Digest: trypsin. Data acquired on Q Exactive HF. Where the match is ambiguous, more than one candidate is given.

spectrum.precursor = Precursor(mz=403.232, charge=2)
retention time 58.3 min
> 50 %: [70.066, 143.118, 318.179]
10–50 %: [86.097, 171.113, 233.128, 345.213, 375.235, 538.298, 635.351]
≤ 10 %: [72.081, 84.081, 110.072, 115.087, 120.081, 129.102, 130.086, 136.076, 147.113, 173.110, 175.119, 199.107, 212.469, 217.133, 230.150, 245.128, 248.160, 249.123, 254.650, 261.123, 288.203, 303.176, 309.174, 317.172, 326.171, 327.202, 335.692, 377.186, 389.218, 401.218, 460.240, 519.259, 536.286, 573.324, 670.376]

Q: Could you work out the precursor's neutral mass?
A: The expression (m/z − 1.00728) × 2 evaluates to 804.449 Da.

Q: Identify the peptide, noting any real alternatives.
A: GLPYSLR
How sure: almost certain

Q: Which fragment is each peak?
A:
mz,ion
70.066,Imm-P
86.097,Imm-L/I
136.076,Imm-Y
143.118,a(2)
171.113,b(2)
175.119,y(1)
233.128,internal-PY-CO
261.123,internal-PY
288.203,y(2)
309.174,y(5)-H2O²⁺
318.179,y(5)²⁺
375.235,y(3)
538.298,y(4)
635.351,y(5)

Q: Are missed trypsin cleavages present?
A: It has none.

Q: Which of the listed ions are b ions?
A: b2.

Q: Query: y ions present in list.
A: y1, y2, y3, y4 and y5.